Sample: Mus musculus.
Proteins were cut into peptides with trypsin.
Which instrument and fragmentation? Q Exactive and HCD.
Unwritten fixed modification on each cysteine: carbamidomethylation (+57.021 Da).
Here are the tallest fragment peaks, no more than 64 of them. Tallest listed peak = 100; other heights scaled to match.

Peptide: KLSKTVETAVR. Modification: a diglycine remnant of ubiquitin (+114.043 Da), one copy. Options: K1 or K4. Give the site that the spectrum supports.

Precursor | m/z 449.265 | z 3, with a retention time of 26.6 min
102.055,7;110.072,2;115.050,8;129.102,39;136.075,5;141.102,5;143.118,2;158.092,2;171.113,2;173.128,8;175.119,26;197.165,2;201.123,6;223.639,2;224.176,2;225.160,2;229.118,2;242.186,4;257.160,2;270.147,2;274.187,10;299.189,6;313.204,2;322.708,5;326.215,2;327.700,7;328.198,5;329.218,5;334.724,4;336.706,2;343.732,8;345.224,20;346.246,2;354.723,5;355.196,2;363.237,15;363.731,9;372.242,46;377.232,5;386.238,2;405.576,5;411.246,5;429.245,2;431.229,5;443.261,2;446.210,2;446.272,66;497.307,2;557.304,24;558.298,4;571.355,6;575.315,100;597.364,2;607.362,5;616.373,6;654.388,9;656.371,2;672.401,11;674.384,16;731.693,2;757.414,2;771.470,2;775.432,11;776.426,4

A fit to b2 at 242.186 and b3 at 329.218 is obtained with K4 and not with K1. The position is K4, as in KLSK[GG]TVETAVR.

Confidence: confident
Interpreted peaks: 175.119 is y1, 274.187 is y2, 345.224 is y3, 446.272 is y4, 223.639 is y4 2+, 575.315 is y5, 674.384 is y6, 775.432 is y7, 242.186 is b2, 329.218 is b3, 571.355 is b4, 672.401 is b5, 336.706 is b5 2+, 771.470 is b6, 386.238 is b6 2+, 158.092 is y1-NH3, 257.160 is y2-NH3, 328.198 is y3-NH3, 429.245 is y4-NH3, 557.304 is y5-H2O, 656.371 is y6-H2O, 757.414 is y7-H2O, 224.176 is b2-H2O, 225.160 is b2-NH3, 654.388 is b5-H2O, 327.700 is b5-H2O 2+, 377.232 is b6-H2O 2+, 443.261 is precursor-H2O 3+, 143.118 is internal AV-CO, 171.113 is internal AV, 173.128 is internal LS-CO, 201.123 is internal LS, 229.118 is internal VE, 102.055 is imm. E